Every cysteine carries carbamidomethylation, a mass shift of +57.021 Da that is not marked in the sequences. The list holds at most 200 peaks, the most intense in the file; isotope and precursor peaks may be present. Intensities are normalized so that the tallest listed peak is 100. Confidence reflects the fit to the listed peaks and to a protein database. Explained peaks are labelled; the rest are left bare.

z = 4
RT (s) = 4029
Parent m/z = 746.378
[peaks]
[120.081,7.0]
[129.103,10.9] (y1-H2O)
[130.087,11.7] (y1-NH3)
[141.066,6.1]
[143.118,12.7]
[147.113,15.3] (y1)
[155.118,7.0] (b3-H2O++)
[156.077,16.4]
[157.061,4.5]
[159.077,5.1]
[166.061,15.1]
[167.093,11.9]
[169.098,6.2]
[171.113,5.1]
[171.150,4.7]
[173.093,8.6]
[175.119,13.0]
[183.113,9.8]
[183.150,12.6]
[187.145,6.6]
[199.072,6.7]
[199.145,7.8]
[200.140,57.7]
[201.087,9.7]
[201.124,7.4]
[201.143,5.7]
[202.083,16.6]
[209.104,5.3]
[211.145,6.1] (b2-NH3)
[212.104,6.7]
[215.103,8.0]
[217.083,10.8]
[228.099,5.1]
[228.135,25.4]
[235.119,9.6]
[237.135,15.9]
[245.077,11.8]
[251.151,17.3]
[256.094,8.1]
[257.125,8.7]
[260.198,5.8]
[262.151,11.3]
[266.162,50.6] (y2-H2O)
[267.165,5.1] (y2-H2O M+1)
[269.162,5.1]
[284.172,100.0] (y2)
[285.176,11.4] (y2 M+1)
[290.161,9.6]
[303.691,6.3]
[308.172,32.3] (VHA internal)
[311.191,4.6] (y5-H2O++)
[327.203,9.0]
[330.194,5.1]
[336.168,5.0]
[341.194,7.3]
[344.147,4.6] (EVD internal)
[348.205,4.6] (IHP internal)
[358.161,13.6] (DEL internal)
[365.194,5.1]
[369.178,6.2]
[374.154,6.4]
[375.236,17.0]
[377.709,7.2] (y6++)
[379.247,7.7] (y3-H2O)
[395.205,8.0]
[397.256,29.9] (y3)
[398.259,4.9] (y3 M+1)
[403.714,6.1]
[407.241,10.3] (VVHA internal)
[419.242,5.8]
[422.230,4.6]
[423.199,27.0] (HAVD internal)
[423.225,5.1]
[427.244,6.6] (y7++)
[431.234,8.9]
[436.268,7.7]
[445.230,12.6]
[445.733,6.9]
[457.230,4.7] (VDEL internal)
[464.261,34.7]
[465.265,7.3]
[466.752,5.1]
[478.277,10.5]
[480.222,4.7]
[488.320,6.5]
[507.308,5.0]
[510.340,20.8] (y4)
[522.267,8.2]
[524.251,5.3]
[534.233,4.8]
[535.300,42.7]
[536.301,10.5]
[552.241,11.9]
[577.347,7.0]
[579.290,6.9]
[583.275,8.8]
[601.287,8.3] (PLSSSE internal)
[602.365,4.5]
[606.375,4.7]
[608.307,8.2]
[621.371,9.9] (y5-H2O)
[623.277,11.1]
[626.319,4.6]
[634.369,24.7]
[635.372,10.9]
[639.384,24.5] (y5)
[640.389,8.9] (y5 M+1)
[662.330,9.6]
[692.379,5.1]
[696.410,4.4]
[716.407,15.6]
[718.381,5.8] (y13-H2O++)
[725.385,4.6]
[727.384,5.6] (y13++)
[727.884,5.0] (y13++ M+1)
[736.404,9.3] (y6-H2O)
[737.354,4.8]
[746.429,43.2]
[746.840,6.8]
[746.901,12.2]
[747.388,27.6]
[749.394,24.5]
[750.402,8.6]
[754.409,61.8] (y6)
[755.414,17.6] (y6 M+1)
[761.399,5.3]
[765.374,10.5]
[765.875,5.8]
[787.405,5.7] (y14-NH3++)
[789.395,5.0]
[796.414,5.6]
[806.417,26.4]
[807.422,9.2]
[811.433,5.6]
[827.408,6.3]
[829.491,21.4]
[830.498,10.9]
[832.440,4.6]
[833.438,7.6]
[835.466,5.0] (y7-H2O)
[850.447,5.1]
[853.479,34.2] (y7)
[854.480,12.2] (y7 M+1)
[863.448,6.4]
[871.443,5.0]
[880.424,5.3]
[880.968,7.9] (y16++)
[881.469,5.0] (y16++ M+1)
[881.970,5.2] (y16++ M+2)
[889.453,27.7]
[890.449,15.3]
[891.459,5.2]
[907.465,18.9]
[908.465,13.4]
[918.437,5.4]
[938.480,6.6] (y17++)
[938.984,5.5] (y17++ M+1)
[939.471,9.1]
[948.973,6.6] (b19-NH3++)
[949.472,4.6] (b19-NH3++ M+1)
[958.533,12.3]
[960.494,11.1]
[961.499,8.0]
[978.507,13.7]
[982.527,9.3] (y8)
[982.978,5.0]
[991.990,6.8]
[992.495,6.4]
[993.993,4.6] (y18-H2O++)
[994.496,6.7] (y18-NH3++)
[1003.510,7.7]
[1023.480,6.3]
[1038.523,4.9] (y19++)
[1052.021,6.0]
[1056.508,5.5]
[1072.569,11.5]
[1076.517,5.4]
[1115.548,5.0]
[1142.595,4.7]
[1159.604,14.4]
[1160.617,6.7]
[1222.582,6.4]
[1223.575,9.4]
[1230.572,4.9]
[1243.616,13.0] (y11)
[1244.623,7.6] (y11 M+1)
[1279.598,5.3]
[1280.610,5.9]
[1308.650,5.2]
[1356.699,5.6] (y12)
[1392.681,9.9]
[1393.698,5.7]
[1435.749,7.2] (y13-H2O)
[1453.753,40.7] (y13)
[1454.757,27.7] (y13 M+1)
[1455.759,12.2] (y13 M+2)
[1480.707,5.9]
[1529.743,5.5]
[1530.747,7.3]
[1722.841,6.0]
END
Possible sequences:
#1 KVVHAVDGTAEN[Deamidated]GIHPLSSSEVDELIHK	fairly high
PTMs: deamidation on N12; Calculated monoisotopic mass: 2981.5094 Da; Share of listed intensity explained: 36%; Organism: Homo sapiens; Precursor neutral mass: 2981.483 Da

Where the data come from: The sample originates from Homo sapiens. Which fragmentation method? HCD.